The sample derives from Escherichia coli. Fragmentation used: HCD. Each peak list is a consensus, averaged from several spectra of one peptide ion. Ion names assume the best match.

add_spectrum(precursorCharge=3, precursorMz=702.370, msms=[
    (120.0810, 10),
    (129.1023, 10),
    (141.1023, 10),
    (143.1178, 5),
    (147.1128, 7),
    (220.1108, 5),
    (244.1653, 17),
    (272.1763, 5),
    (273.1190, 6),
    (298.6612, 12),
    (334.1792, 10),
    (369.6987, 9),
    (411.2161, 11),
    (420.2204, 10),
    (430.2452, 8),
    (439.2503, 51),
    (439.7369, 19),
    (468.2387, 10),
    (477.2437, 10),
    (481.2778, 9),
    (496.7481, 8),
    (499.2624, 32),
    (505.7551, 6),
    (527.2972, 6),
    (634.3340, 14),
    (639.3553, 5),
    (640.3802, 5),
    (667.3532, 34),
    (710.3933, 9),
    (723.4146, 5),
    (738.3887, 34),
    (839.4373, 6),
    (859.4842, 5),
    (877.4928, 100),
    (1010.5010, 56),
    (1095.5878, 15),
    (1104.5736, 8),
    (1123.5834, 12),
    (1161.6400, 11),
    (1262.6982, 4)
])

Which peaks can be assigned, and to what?
ion	m/z
y_1-H2O	129.1023
y_1	147.1128
y_2	244.1653
TGGG internal	273.1190
b_6^2+	298.6612
b_7^2+	334.1792
b_8^2+	369.6987
b_9-H2O^2+	411.2161
b_9^2+	420.2204
y_3	430.2452
b_11-H2O^2+	468.2387
b_11^2+	477.2437
b_12-H2O^2+	496.7481
b_5	499.2624
b_12^2+	505.7551
y_4	527.2972
a_7	639.3553
y_5	640.3802
b_7	667.3532
a_8	710.3933
b_8	738.3887
b_9	839.4373
b_12	1010.5010
a_13	1095.5878
b_13	1123.5834

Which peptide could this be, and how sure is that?
RAEAAPAATGGGIPGM(cam)LPWPK - 0.99

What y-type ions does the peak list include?
y1, y2, y3, y4 and y5.